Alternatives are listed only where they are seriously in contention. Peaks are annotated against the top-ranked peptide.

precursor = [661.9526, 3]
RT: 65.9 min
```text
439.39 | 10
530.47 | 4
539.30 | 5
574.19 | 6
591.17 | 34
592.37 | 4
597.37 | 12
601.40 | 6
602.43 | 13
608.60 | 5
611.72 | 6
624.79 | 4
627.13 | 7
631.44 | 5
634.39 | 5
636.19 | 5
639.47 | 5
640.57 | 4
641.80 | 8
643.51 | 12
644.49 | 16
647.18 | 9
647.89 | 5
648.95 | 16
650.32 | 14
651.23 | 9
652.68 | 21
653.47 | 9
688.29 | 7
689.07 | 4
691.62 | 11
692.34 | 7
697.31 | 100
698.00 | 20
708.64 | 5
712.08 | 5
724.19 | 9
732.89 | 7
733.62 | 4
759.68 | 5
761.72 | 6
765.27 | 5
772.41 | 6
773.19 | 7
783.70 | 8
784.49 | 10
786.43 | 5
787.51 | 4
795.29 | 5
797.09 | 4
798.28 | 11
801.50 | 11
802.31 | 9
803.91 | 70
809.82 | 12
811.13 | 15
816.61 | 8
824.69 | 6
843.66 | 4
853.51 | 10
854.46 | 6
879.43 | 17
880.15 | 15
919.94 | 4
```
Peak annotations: 439.39 is y3 | 591.17 is b5 | 602.43 is y4 | 648.95 is y9(2+) | 697.31 is y10(2+)
Interpretation: YNELAPYDDDWYYTR (0.90)
Modified residues: none; Molecular formula: C92H118N20O30; Calculated monoisotopic mass: 1982.8323 Da; Share of listed intensity explained: 25%; Backbone bonds with an ion: 4 of 14; Stretches of unproven order: Y1-A5, Y7-W11, Y13-R15

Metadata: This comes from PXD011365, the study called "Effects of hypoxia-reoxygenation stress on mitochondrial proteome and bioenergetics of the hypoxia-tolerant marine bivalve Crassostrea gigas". Sample source (organism): Magallana gigas. Proteins were digested with trypsin. Fragmentation | CID. Fragment masses are of low resolution, good to about 0.5 m/z.